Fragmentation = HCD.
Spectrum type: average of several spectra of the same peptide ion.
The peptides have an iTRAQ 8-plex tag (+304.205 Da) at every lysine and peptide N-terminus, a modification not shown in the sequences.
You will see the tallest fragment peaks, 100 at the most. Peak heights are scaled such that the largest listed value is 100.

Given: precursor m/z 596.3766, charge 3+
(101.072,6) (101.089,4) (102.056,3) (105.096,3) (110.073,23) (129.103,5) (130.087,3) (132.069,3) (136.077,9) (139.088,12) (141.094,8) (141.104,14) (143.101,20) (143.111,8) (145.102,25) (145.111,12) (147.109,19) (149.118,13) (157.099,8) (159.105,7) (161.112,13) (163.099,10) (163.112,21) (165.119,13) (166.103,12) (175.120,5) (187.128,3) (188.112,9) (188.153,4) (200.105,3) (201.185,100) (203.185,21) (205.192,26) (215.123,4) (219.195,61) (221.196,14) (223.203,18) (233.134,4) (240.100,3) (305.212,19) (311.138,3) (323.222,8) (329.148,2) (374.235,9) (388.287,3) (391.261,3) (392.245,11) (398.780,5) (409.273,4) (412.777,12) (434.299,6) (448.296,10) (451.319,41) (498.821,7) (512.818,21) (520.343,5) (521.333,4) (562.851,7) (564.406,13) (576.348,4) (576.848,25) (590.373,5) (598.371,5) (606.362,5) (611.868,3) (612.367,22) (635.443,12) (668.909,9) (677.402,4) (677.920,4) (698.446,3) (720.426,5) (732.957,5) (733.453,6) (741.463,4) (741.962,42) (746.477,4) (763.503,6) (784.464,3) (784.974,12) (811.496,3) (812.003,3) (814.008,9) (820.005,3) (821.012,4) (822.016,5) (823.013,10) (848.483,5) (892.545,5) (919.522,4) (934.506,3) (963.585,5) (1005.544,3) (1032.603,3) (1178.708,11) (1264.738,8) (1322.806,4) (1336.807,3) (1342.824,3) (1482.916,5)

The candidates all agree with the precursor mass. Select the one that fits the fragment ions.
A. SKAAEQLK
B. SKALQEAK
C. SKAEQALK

Selected: C, SKAEQALK.

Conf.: confident
Explained peaks: [(101.072, "Q immonium"), (102.056, "E immonium"), (305.212, "cleaved tag"), (311.138, "internal-AEQ-H2O"), (329.148, "internal-AEQ"), (392.245, "b1"), (412.777, "b2^2"), (448.296, "b3^2"), (451.319, "y1"), (512.818, "b4^2"), (564.406, "y2"), (576.848, "b5^2"), (590.373, "parent-H2O^3"), (612.367, "b6^2"), (635.443, "y3"), (668.909, "b7^2"), (698.446, "y7^2"), (746.477, "y4-NH3"), (763.503, "y4"), (892.545, "y5"), (963.585, "y6"), (1336.807, "b7")]